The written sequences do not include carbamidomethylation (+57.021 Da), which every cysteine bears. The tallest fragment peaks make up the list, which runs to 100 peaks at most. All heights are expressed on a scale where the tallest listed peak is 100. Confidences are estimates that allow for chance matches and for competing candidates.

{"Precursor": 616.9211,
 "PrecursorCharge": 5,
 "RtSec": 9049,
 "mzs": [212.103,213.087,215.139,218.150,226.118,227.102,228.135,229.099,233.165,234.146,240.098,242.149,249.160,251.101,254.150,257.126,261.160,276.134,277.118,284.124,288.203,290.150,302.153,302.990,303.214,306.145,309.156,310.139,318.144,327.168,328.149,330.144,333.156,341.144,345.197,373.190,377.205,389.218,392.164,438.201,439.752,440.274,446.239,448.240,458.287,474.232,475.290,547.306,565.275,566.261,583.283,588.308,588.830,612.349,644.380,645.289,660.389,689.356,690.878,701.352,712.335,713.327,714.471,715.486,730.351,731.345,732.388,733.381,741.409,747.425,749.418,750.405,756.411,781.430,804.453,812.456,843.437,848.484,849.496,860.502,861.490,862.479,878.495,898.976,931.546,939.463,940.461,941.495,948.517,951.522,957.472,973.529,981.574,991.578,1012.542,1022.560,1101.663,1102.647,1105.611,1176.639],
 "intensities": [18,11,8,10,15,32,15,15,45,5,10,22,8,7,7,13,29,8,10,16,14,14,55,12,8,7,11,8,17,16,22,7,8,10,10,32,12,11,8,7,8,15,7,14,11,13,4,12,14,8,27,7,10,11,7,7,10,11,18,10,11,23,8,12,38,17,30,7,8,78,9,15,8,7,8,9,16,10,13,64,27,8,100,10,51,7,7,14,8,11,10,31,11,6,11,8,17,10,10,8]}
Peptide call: QQPTQFINPETPGYVGFANLPNQVHRK
Reliability: very strong
Other candidates: -
Mods: none
Precursor error: +2.0 ppm
Bonds covered: 14 of 26
Source protein: Septin-2 (SEPTIN2, Q15019)
Location: 4-30
Observed mass: 3079.569 Da
Stretches of unproven order: P3-Q5, P9-T11, P12-V15, G16-F17, N22-V24, R26-K27
Peak assignments: b2-NH3 (240.098), b2 (257.126), int GFA (276.134), y2 (303.214), int QPT-H2O (309.156), int PET-H2O (310.139), int PGY (318.144), int QPT (327.168), int PET (328.149), int FAN (333.156), int NPE (341.144), int QFI (389.218), b4-NH3 (438.201), y7^2 (439.752), y3 (440.274), int FANL (446.239), int PTQF (474.232), b5-H2O (565.275), b5-NH3 (566.261), b5 (583.283), y10^2 (588.830), int PETPGY (645.289), y12^2 (690.878), b6-H2O (712.335), b6-NH3 (713.327), b6 (730.351), int PNQVHR (732.388), y6 (781.430), b7 (843.437), y7 (878.495), y16^2 (898.976), b8-H2O (939.463), b8-NH3 (940.461), b8 (957.472), y8 (991.578), y9 (1105.611)

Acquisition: The sample is from Homo sapiens. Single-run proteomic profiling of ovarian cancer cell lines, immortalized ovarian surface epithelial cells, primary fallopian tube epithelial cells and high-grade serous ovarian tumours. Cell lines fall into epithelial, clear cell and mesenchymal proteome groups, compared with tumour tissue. Recorded for this sample: material: cell line; strain: OVCAR5. Digested with trypsin. Tandem mass spectra were obtained by HCD.